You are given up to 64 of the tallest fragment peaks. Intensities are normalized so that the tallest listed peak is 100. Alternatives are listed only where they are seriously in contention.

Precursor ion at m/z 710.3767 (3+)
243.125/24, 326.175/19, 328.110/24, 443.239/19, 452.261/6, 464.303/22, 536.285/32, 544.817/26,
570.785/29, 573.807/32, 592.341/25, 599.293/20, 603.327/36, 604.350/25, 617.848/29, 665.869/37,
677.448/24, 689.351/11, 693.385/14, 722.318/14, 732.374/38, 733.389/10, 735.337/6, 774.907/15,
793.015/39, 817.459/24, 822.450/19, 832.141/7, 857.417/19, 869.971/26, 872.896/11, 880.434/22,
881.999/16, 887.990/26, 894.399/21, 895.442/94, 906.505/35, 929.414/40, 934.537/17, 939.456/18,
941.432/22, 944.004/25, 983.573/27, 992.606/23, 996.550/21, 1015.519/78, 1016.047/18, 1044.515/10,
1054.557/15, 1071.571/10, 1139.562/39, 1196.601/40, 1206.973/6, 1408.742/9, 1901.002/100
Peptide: VEELLHVIGPFYEIVEDK
Estimated confidence: confident
Elemental formula: C100H153N21O30
Calculated mass: 2128.1092 Da
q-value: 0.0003
Measured neutral mass: 2128.108 Da
Residues the ladder does not order: E3-H6, V7-I8, P10-F11, I14-V15, E16-K18
Annotation: [(603.327, "y5+"), (732.374, "y6+"), (895.442, "y7+"), (1139.562, "y9+"), (1196.601, "y10+"), (1408.742, "y12+"), (1901.002, "y16+"), (1015.519, "y17++"), (617.848, "b11++"), (869.971, "b15++")]

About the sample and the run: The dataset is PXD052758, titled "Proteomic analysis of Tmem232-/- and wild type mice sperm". The biological source of the sample is Mus musculus. Sample conditions: material: sperm from caudal epididymis; time: 8 weeks old; multiplexed genotypes: Tmem232 knockout and wild type. The protein sample was treated with trypsin for digestion. The experiment used timsTOF Pro as its mass spectrometer. Processing: isotope clusters collapsed and converted to charge 1; other peaks left as measured.